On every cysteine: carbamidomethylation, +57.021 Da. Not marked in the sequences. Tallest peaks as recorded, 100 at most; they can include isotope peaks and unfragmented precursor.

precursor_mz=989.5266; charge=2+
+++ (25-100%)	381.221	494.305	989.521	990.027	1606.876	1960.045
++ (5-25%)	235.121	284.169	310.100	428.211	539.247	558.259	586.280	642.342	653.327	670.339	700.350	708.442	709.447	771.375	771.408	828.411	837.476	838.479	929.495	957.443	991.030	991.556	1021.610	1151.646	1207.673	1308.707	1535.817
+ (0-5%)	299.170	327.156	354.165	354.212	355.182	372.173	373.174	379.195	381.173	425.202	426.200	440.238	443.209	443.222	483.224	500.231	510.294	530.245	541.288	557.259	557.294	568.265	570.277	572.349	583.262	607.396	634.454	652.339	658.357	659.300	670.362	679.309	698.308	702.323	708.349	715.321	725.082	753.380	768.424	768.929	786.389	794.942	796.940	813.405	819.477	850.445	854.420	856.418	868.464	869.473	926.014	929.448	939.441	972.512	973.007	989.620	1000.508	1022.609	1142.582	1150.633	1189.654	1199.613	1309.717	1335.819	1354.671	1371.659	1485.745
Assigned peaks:
y2 284.169
int AGGL 299.170
b3-H2O 354.165
b3 372.173
y3 381.221
b4-H2O 425.202
b4 443.209
y4 494.305
b5 500.231
b6-H2O 539.247
b6 557.259
y5 607.396
a7 642.342
b7-H2O 652.339
b7 670.339
y6 708.442
b8-H2O 753.380
y15++ 768.424
y15++ 13C 768.929
b8 771.375
y16-H2O++ 794.942
y7-H2O 819.477
b9 828.411
y7 837.476
y7 13C 838.479
y17++ 868.464
a10 929.448
b10-H2O 939.441
b10 957.443
precursor++ 989.521
precursor++ 13C 990.027
y9 1021.610
y9 13C 1022.609
y10 1150.633
y11-H2O 1189.654
y11 1207.673
y12 1308.707
y12 13C 1309.717
b14 1371.659
y15 1535.817
y16 1606.876
Hits:
1) ELEAGGLTGEALETILPHK | high, 99%
Modifications: none; Monoisotopic mass: 1977.0419 Da; Cleavages seen: 15 of 18; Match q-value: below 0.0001; Precursor neutral mass: 1977.039 Da; Residues the ladder does not order: E1-L2, A11-L12, H18-K19

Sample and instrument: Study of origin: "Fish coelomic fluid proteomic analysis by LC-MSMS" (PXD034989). Peptides were generated by digestion with trypsin. For these measurements the instrument was timsTOF Pro.